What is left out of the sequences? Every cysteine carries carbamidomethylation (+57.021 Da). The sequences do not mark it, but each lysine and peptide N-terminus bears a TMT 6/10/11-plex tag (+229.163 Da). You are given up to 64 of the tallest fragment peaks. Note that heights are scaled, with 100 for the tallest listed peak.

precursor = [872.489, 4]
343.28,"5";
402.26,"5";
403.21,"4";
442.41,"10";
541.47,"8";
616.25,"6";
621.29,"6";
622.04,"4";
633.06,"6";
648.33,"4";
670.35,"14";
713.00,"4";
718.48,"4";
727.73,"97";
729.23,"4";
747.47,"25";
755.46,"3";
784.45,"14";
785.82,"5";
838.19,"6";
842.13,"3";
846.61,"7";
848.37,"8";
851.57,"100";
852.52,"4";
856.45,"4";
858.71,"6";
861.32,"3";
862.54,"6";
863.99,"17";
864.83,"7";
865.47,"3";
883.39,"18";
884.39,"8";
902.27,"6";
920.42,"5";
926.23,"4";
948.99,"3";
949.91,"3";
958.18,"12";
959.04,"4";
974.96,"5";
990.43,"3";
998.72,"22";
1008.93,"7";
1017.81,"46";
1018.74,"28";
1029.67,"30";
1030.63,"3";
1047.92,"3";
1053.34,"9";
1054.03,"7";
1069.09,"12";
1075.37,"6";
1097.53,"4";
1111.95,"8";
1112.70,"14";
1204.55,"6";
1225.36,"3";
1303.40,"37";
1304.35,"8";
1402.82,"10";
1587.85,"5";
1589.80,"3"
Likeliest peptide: TPLENVPGNLSPIKDPDRLLQDVDINR - 0.99
Modified residues: only the fixed ones; Chemical formula: C147[13C]8H258N40[15N]2O48; Theoretical neutral mass: 3485.9248 Da; Bond coverage: 10 of 26; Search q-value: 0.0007; Protein match: Neurobeachin (Nbea, Q9EPN1); Protein positions: 1509-1535
Assigned peaks: 402.26 y3, 442.41 b6 2+, 541.47 b3, 616.25 y5, 621.29 y10 2+, 670.35 b4, 727.73 y12 2+, 784.45 b5, 865.47 b6-H2O, 883.39 b6, 884.39 b6 isotope, 958.18 b22 3+, 1017.81 b15 2+, 1029.67 b24 3+, 1053.34 y26 3+, 1069.09 y16 2+

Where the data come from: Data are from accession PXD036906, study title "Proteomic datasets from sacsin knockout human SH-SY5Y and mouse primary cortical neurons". This one is from Mus musculus. Protein cleavage by trypsin. Dissociation method: CID. Low-resolution MS/MS; allow 0.5 m/z on fragment masses.